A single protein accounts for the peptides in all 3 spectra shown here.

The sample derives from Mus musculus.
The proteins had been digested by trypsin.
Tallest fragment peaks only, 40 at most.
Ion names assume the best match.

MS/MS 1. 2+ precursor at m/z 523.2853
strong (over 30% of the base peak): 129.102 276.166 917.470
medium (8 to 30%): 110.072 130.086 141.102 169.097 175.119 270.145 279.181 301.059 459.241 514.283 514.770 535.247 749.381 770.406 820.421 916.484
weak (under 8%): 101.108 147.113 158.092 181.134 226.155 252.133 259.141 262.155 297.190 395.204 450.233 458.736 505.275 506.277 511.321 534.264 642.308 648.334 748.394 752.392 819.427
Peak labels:
175.119  y1 +R
276.166  y2 +T
535.247  y5 +GSN[+0.9840]
648.334  y6 +L
749.381  y7 +T
820.421  y8 +A
917.470  y9 +P
459.241  y9 2+
226.155  b2 +KP
297.190  b3 +A
511.321  b5 +TL
770.406  b8 +GSN[+0.9840]
158.092  y1-NH3
259.141  y2-NH3
450.233  y9-H2O 2+
279.181  b3-H2O
752.392  b8-H2O
101.108  a1
514.283  precursor-H2O 2+
514.770  precursor-NH3 2+
141.102  int PA-CO
169.097  int PA
252.133  int PAT-H2O
270.145  int PAT
Rank 1: KPATLGSN[+0.9840]TR
Conf.: very high
Competing matches: none in contention

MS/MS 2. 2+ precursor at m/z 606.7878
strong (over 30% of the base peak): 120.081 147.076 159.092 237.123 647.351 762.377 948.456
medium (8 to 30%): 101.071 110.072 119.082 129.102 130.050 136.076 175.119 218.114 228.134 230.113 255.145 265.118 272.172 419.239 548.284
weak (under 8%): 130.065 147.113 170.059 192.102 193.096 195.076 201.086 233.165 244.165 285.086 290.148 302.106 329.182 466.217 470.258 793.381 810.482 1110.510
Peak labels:
175.119  y1 +R
272.172  y2 +P
419.239  y3 +F
548.284  y4 +E
647.351  y5 +V
762.377  y6 +D
948.456  y7 +W
265.118  b2 +TY
255.145  y2-NH3
466.217  y7-NH3 2+
237.123  a2
120.081  immonium F
136.076  immonium Y
159.092  immonium W
Rank 1: TYWDVEFPR
Conf.: very high
Competing matches: none in contention

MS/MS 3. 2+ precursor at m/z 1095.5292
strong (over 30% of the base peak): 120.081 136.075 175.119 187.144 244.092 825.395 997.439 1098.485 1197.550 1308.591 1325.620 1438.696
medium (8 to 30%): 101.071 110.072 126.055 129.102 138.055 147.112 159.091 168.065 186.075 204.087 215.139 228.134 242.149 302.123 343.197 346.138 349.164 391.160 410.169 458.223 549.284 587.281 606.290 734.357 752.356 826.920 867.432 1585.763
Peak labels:
175.119  y1 +R
349.164  y2 +C[+71.0371]
549.284  y4 +SI
825.395  y6 +FE
997.439  y8 +GD
1098.485  y9 +T
1197.550  y10 +V
1325.620  y11 +Q
1438.696  y12 +L
1585.763  y13 +F
215.139  b2 +TL
343.197  b3 +Q
458.223  b4 +D
752.356  b6 +FF
1308.591  y11-NH3
587.281  b5-H2O
734.357  b6-H2O
187.144  a2
228.134  int QV
242.149  int LQ
244.092  int QD
391.160  int QDF
410.169  int DFF
101.071  immonium Q
120.081  immonium F
Rank 1: TLQDFFLQVTGDFESIC[+71.0371]R
Conf.: high
Competing matches: none in contention

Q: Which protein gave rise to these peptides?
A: UDP-glucuronosyltransferase 2A3 (Ugt2a3, Q8BWQ1).

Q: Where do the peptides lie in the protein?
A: TLQDFFLQVTGDFESICR (111-128), TYWDVEFPR (260-268), KPATLGSNTR (343-352).

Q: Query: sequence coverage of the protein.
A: 37 of 534 residues covered (7%).